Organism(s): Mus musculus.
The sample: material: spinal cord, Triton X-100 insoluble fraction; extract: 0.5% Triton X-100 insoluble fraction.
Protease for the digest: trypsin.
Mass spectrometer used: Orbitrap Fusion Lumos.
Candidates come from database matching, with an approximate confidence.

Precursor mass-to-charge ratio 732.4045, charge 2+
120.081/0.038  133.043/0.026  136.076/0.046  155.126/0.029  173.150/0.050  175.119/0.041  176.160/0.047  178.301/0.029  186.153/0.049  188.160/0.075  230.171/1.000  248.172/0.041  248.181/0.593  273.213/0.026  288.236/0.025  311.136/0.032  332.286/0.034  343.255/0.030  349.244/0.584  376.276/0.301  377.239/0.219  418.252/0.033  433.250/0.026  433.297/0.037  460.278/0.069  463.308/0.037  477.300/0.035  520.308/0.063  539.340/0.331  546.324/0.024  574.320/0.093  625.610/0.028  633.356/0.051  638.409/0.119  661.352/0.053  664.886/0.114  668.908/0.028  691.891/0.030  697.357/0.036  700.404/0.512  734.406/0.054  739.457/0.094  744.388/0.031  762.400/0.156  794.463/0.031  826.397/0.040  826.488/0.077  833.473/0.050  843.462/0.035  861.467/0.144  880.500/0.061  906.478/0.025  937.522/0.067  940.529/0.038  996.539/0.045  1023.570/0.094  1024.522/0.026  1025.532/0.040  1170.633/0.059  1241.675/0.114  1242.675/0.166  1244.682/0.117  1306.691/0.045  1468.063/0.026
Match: [TMT6plex]-FM[Oxidation]NSTVYK[TMT6plex] (99%)
Modified residues: a TMT 6/10/11-plex tag on the N-terminus, oxidation on M2 and a TMT 6/10/11-plex tag on K8
Chemical formula: C61[13C]8H108N12[15N]2O18S
Monoisotopic mass: 1462.7896 Da
Error: +3.3 ppm
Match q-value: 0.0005
Protein's organism: Mus musculus
Measured neutral mass: 1462.794 Da
Assignments: tag ion (230.171), a1 (349.244), parent-CH4SO^2+ (700.404), y2 (539.340), y1 (376.276), b1 (377.239), b5-CH4SO (762.400), b6-CH4SO (861.467), y3 (638.409), y7-CH4SO (1023.570), y4 (739.457), b3-CH4SO (574.320), y5 (826.488), b2-CH4SO (460.278), b4-CH4SO (661.352), immonium Y (136.076), b5 (826.397), immonium F (120.081), y6 (940.529)